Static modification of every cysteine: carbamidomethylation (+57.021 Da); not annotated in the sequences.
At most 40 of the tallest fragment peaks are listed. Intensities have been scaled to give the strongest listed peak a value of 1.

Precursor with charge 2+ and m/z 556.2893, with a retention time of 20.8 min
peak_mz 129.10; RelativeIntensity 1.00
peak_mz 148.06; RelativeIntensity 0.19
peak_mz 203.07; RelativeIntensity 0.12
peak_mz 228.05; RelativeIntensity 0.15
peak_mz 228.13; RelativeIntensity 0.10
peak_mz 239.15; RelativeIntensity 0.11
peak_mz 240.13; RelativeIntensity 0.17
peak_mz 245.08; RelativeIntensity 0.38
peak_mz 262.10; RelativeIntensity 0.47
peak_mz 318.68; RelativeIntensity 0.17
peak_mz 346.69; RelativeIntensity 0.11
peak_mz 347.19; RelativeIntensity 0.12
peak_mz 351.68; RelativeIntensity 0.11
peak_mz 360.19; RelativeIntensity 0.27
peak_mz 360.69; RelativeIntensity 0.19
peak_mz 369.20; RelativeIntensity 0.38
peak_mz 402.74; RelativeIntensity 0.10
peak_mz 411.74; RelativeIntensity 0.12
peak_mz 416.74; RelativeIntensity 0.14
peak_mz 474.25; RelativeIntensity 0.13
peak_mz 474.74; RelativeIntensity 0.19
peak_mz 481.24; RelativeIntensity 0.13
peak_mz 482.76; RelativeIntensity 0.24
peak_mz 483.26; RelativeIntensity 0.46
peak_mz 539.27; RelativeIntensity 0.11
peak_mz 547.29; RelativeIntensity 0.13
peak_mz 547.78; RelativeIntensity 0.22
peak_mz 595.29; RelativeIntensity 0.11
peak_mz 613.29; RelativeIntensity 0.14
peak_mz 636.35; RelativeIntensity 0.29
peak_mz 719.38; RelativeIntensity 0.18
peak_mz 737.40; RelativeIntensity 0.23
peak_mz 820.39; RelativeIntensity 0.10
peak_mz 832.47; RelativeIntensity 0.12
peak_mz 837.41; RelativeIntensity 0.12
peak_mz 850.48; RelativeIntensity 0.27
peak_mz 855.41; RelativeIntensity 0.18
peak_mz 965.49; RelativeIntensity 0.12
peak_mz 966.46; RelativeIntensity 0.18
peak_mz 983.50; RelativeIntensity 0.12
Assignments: 148.06 = y1, 262.10 = y2, 613.29 = y5, 855.41 = y7, 636.35 = b5, 318.68 = b5(2+), 737.40 = b6, 369.20 = b6(2+), 850.48 = b7, 482.76 = b8(2+), 245.08 = y2-NH3, 595.29 = y5-H2O, 837.41 = y7-H2O, 966.46 = y8-NH3, 239.15 = b2-H2O, 240.13 = b2-NH3, 719.38 = b6-H2O, 360.19 = b6-H2O(2+), 360.69 = b6-NH3(2+), 832.47 = b7-H2O, 416.74 = b7-H2O(2+), 474.25 = b8-NH3(2+), 547.29 = p-H2O(2+), 547.78 = p-NH3(2+), 228.13 = int LN
Call: KQIEHTLNE
How sure: confident
Alternatives: n/a
Modified residues: none; Precursor mass error: -2.6 ppm; Share of listed intensity explained: 63%; Bonds covered: 6 of 8; Observed mass: 1110.564 Da; Residues the ladder does not order: K1-Q2, I3-E4

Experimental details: In terms of species, the sample is from Homo sapiens. Experimental condition: material: frontal cortex; clinical group: Alzheimer's disease. Proteolysis was carried out with Lys-N. These are HCD spectra acquired on Orbitrap Eclipse.